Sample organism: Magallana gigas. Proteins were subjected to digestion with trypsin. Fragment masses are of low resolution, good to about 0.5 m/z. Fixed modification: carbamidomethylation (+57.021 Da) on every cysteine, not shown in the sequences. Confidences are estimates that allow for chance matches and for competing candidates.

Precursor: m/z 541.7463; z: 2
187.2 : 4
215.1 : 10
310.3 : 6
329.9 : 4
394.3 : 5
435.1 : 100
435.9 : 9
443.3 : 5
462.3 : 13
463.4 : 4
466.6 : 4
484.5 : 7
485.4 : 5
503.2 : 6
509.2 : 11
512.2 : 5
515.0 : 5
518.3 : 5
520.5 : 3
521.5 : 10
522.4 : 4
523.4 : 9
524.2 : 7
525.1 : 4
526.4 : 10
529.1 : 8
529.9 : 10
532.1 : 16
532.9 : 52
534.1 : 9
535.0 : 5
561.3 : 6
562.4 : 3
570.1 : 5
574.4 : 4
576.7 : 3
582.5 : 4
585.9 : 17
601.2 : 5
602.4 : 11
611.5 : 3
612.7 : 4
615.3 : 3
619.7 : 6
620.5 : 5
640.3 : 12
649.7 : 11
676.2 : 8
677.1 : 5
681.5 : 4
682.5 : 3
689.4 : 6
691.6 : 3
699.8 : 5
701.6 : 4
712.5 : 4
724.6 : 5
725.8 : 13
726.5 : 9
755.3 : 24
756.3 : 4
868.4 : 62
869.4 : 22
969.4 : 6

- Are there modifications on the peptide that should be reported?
  None to report.

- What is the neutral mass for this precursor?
  1081.478 Da. Working: subtract the proton mass 1.00728 from the m/z, then multiply by 2.

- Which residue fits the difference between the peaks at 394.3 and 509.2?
  Difference 114.9, in line with aspartate (D) (residue mass 115.0).

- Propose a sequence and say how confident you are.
  LTLDMDSCK
Probability: 99%
Other possibilities: nothing close

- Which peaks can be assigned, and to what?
  435.1 = y7++, 868.4 = y7, 532.9 = precursor-H2O++, 755.3 = y6, 869.4 = y7 isotope, 640.3 = y5, 509.2 = y4, 215.1 = b2, 689.4 = b6, 310.3 = b3-H2O, 969.4 = y8, 443.3 = b4, 394.3 = y3, 187.2 = a2, 574.4 = b5, 756.3 = y6 isotope

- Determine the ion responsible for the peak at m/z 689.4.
  m/z 689.4 is b6: the first 6 residues (LTLDMD), charge 1+.